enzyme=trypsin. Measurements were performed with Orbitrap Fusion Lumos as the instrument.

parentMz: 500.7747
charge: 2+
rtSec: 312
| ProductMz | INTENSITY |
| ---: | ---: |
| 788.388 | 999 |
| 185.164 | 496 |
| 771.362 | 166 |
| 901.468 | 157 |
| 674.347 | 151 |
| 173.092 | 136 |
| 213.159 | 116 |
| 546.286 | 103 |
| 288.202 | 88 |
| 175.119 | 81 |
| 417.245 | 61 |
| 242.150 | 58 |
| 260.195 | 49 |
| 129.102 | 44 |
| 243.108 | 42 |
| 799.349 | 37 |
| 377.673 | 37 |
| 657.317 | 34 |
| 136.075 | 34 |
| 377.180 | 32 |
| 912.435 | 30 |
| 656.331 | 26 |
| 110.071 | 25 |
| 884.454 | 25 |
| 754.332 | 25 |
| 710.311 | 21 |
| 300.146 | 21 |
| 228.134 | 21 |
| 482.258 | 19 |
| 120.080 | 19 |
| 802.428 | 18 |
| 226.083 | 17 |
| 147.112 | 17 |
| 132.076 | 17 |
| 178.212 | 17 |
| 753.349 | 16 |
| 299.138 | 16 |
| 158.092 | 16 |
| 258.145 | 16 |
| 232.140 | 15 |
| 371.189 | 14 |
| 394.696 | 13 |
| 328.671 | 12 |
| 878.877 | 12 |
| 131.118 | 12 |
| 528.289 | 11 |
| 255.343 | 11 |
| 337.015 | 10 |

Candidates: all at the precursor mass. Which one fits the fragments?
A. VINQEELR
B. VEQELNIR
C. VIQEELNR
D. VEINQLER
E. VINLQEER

A, that is, VINQEELR.

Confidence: confident, 99%
Labelled peaks: y1-NH3 at 158.092; y1 at 175.119; a2 at 185.164; b2 at 213.159; internal-IN at 228.134; internal-NQ at 243.108; y2 at 288.202; y5-H2O 2+ at 328.671; y6 2+ at 394.696; y3 at 417.245; y4 at 546.286; y5-H2O at 656.331; y5-NH3 at 657.317; y5 at 674.347; y6-NH3 at 771.362; y6 at 788.388; y7-NH3 at 884.454; y7 at 901.468